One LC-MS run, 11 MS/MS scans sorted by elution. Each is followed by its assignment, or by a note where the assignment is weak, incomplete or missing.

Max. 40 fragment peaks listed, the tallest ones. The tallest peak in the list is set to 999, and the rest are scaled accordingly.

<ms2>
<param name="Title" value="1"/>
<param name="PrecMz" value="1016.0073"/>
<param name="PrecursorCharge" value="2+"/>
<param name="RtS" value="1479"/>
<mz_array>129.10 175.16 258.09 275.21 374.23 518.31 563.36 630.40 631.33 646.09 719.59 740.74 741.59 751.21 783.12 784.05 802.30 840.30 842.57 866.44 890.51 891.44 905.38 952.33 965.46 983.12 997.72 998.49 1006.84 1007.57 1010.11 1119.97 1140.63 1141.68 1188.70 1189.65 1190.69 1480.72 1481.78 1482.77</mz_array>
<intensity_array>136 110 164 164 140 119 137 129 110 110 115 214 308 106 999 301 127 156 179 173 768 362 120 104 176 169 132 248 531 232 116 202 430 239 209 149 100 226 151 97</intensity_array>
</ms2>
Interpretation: ESSRESTLPPEENSLVQK via the M+1 peak
Probability correct: 60%
Interpreted peaks:
129.10  y1-18
258.09  y2-17
275.21  y2
374.23  y3
890.51  b8
891.44  b8 isotope
1006.84  p-18^2+
1140.63  y10
1141.68  y10 isotope

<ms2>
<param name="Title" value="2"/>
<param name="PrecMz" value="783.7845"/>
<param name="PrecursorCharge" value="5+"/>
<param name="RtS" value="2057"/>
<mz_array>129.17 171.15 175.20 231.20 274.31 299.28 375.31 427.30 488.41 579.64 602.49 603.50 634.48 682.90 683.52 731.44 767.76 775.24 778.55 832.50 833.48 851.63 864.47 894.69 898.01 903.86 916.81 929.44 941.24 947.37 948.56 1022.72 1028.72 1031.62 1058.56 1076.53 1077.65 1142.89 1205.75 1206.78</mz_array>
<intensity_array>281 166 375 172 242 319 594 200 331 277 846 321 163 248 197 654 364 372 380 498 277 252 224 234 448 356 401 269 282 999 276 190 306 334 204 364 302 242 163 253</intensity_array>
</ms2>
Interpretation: IGQQEGDAISERPKPGEKVEELSSGTDEDTENLTVR via the M+1 peak
Probability correct: 90%
Molecular formula: C161H265N47O66; Protein: LINE-1 type transposase domain-containing protein 1 (L1td1, Q587J6); Position in protein: 87-122; Order taken from the database: I1-G2, E5-D27, E28-D29
Interpreted peaks:
171.15  b2
175.20  y1
274.31  y2
299.28  b3
375.31  y3
427.30  b4
488.41  y4
602.49  y5
603.50  y5 isotope
731.44  y6
832.50  y7
833.48  y7 isotope
929.44  y8-18 or y25^3+
1058.56  y9-18
1076.53  y9
1077.65  y9 isotope
1142.89  b32^3+

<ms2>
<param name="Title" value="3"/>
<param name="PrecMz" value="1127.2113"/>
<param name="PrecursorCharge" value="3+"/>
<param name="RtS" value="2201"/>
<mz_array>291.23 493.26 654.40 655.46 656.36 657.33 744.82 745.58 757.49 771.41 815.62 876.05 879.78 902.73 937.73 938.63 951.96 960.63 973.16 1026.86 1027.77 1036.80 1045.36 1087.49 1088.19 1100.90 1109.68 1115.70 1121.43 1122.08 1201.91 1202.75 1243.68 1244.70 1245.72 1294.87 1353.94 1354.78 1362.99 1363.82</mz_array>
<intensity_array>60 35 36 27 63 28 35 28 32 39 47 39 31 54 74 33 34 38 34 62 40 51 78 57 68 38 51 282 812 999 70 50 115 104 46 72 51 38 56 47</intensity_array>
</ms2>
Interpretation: QGLLDKHGKPTDNTPATWKQ[Deamidated]DYIDYSDSGK
Probability correct: 40%
Next best: QGLLDKHGKPTDN[Deamidated]TPATWKQDYIDYSDSGK (prob. 30%); QGLLDKHGKPTDNTPATWKQDYIDYSDSGK via the M+1 peak (prob. 15%)
Interpreted peaks under the best match:
291.23  y3
493.26  y5
656.36  y6
657.33  y6 isotope
771.41  y7
951.96  y25^3+
1109.68  b20^2+
1121.43  p-18^3+
1294.87  y23^2+

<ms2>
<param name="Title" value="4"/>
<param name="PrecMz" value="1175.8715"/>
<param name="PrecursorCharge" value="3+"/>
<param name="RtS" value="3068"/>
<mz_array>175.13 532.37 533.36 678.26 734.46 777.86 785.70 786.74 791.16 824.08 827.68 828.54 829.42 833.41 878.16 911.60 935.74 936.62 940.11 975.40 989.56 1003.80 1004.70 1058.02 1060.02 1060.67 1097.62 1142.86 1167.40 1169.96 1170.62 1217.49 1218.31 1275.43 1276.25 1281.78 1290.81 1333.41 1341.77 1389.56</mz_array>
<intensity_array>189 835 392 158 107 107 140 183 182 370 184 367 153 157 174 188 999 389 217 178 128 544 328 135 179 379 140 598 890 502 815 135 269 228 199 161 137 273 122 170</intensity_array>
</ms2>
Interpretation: LSENNCSLDDWEIGAGHLSSSAFNSEKN[Deamidated]ESKR
Probability correct: 45%
Next best: LSENNCSLDDWEIGAGHLSSSAFN[Deamidated]SEKNESKR (prob. 25%); LSENNCSLDDWEIGAGHLSSSAFNSEKNESKR via the M+1 peak (prob. 5%)
Interpreted peaks under the best match:
175.13  y1
786.74  y14^2+
833.41  a8
911.60  y16^2+
940.11  y17^2+
975.40  y18^2+
1003.80  y19^2+
1060.67  y20^2+
1169.96  p-18^3+
1217.49  b23^2+
1218.31  y22^2+
1275.43  y23^2+
1333.41  y24^2+
1389.56  y25^2+ or b12-17

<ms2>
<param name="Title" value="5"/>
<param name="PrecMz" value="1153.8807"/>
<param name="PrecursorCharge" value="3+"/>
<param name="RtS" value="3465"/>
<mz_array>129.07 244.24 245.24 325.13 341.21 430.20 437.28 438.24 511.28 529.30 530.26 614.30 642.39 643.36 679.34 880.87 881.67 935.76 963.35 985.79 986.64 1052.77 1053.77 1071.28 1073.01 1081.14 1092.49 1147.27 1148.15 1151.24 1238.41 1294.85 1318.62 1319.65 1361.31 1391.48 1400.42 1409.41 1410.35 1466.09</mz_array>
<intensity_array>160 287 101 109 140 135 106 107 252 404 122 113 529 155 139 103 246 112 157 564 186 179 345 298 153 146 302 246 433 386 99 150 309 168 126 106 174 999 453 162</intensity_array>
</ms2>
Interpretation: ADDKVLPGQQYVYVLHANEPSPGEGDSNCVTR via the M+1 peak
Probability correct: 40%
Next best: ADDKVLPGQQ[Deamidated]YVYVLHANEPSPGEGDSNCVTR (prob. 10%); ADDKVLPGQ[Deamidated]QYVYVLHANEPSPGEGDSNCVTR (prob. 5%)
Interpreted peaks under the best match:
430.20  b4
511.28  b5-18
529.30  b5
530.26  b5 isotope
614.30  a6
642.39  b6
643.36  b6 isotope
679.34  y6
963.35  y9-17
1052.77  b10
1071.28  b19^2+
1073.01  y20^2+
1318.62  y13
1319.65  y13 isotope
1400.42  y26-18^2+
1409.41  y26^2+
1466.09  y27^2+

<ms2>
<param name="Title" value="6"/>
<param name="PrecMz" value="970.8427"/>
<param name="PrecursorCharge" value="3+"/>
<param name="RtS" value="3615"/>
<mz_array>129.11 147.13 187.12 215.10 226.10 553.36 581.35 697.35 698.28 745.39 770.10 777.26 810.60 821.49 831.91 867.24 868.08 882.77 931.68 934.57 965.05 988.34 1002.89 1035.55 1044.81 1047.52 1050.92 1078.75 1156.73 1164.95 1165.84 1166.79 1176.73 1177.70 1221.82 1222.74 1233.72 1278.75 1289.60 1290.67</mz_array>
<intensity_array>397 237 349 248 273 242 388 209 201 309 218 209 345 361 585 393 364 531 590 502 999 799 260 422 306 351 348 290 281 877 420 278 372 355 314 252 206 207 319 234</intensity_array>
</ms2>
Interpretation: TLATGHPKKPDMPN[Deamidated]MLEILKDMNSVK via the M+1 peak
Probability correct: 55%
Next best: TLATGHPKKPDMPNMLEILKDMNSVK via the M+2 peak (prob. 35%)
Either deamidation, or the instrument picked a heavier isotope.
Protein: Mitochondrial fission regulator 1 (Mtfr1, Q99MB2); Position in protein: 222-247
Interpreted peaks under the best match:
129.11  y1-18
147.13  y1
187.12  a2
215.10  b2
553.36  a6
581.35  b6
697.35  b19^3+
745.39  b14^2+
777.26  y20^3+
821.49  y7
867.24  b16^2+
882.77  y15^2+
934.57  y8 or b9
988.34  y17^2+ or b18^2+
1047.52  y9
1164.95  y20^2+
1176.73  y10
1233.72  y21^2+
1289.60  b23^2+ or y11

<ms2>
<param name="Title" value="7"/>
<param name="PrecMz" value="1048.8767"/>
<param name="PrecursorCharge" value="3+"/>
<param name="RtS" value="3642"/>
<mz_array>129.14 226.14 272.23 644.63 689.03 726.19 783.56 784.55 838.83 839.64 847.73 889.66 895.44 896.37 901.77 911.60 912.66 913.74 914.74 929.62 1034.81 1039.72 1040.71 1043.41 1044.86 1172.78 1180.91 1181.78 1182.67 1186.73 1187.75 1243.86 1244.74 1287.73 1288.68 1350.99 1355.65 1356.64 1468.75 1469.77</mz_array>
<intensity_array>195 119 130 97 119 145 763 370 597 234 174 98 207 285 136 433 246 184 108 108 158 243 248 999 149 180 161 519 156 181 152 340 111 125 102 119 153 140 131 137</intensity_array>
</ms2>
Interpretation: SNNETLPDRQAELPGAYTFKQPLSLTPR via the M+1 peak
Probability correct: 65%
Next best: SNNETLPDRQAELPGAYTFKQ[Deamidated]PLSLTPR (prob. 10%); SNNETLPDRQ[Deamidated]AELPGAYTFKQPLSLTPR (prob. 5%)
Interpreted peaks under the best match:
272.23  y2
644.63  y11^2+
783.56  y7
784.55  y7 isotope
838.83  y15^2+
847.73  b16^2+
895.44  y16^2+
911.60  y8
912.66  y8 isotope
1039.72  y9
1186.73  y10
1187.75  y10 isotope
1287.73  y11
1288.68  y11 isotope
1355.65  b12
1356.64  b12 isotope
1468.75  b13
1469.77  b13 isotope

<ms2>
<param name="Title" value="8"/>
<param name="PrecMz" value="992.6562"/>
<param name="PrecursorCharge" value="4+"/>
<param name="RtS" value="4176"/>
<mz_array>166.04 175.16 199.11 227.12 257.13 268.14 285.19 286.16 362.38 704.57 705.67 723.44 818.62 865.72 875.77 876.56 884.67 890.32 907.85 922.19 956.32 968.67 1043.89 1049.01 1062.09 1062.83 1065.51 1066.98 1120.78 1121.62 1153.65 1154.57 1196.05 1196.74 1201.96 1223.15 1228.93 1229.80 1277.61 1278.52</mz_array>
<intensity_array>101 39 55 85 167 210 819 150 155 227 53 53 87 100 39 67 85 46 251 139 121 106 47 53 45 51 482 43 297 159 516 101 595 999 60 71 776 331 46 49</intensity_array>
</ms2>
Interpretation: FHPEPY[Phospho]GLEDDQRSMGYDDLDYGMMSDYGTARR
Probability correct: 50%
Next best: FHPEPYGLEDDQRSMGY[Phospho]DDLDYGMMSDYGTARR (prob. 20%); FHPEPYGLEDDQRS[Phospho]MGYDDLDYGMMSDYGTARR (prob. 15%)
Localization is not certain.
Interpreted peaks under the best match:
166.04  y2^2+
175.16  y1
257.13  a2
268.14  b2-17
285.19  b2
362.38  y6^2+
704.57  y12^2+
723.44  y6
818.62  y14^2+
875.77  y15^2+
890.32  b7-18
1120.78  y28^3+
1196.05  y30^3+
1228.93  y31^3+

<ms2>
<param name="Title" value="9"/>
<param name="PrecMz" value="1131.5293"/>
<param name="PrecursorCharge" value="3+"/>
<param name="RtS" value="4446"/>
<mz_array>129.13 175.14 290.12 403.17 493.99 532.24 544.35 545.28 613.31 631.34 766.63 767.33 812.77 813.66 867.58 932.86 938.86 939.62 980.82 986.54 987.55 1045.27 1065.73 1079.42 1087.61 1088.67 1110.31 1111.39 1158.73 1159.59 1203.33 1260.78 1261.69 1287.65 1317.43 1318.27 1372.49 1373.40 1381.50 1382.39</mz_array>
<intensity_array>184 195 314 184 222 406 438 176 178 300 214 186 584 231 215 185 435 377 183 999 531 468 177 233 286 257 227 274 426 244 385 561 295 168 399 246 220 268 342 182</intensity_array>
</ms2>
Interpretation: SSDLEVQLDANMKPMPFNSEATPTEDGAQLR via the M+1 peak
Probability correct: 30%
Next best: SSDLEVQLDAN[Deamidated]MKPMPFNSEATPTEDGAQLR (prob. 25%); SSDLEVQLDANMKPMPFN[Deamidated]SEATPTEDGAQLR (prob. 25%)
Interpreted peaks under the best match:
175.14  y1 or b2
290.12  b3
403.17  b4
493.99  y9^2+
532.24  b5
544.35  y5
545.28  y5 isotope
613.31  b6-18
631.34  b6
932.86  y17^2+
980.82  y18^2+
986.54  y9
1045.27  y19^2+
1087.61  y10
1158.73  y11
1159.59  y11 isotope
1203.33  y22^2+
1260.78  y23^2+
1287.65  y12
1317.43  y24^2+
1381.50  y25^2+

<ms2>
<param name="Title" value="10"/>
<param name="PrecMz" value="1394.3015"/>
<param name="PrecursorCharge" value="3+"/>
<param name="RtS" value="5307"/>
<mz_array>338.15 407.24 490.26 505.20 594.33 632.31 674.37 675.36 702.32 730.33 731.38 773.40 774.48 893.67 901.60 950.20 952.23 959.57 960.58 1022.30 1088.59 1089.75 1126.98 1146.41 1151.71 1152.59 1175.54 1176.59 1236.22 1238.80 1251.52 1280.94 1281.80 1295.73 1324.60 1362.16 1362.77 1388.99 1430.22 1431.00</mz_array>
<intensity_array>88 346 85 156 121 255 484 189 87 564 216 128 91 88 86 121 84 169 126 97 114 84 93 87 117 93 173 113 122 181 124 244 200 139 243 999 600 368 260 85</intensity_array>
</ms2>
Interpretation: LSHS[Phospho]PQPPNLGDPVEHLSETSGDSLEAMSEGEVPSPFAR
Probability correct: 80%
Next best: LS[Phospho]HSPQPPNLGDPVEHLSETSGDSLEAMSEGEVPSPFAR (prob. 5%)
Localization is not certain.
Interpreted peaks under the best match:
338.15  b3
407.24  b4-98
490.26  y4
505.20  b4
632.31  b6-98
674.37  y6
675.36  y6 isotope
730.33  b6
731.38  b6 isotope
773.40  y7
893.67  b16^2+
950.20  b17^2+
959.57  y9
960.58  y9 isotope
1088.59  y10
1089.75  y10 isotope
1175.54  y11
1176.59  y11 isotope

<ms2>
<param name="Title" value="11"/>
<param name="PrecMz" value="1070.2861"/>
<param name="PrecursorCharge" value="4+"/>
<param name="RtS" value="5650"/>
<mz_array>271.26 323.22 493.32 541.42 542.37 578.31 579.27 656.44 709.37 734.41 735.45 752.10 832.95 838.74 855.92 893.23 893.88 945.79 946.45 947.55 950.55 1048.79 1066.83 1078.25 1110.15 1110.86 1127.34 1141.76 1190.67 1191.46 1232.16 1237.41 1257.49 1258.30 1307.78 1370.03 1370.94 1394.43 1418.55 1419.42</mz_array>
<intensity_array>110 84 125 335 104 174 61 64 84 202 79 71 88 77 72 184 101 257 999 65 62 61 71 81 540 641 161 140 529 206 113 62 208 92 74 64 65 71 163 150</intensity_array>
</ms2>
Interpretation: DLYDAMPGSPPQGLPPQPYPIATHGGSIQYIPFDDPRIR via the M+1 peak
Probability correct: 85%
Molecular formula: C195H290N50O57S; Protein: Junctional cadherin 5-associated protein (Jcad, Q5DTX6); Position in protein: 397-435; Order taken from the database: D1-A5, P7-S9, P10-L14, P16-Q17, P18-Y19, P20-D34, P36-R39
Interpreted peaks:
271.26  y2-17 or y4^2+
541.42  y4
542.37  y4 isotope
578.31  b5
579.27  b5 isotope
656.44  y5
709.37  b6
752.10  y20^3+
838.74  y22^3+
950.55  b9
1110.15  y30^3+
1127.34  y20^2+
1190.67  y33^3+
1257.49  y22^2+
1370.03  y24^2+
1418.55  y25^2+

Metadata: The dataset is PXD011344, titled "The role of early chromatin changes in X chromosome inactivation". The biological source of the sample is Mus musculus. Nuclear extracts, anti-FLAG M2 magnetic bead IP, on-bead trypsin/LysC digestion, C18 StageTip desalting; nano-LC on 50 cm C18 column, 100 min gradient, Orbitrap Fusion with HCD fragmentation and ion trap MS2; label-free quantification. Sample conditions: strain: TX1072 female embryonic stem cell line or derived clone; material: embryonic stem cell nuclear extract; extract: anti-FLAG immunoprecipitation, on-bead digest. Digestion: trypsin. The measurements used Orbitrap Fusion as the mass spectrometer and HCD for fragmentation. Expect fragment mass errors of up to 0.5 m/z.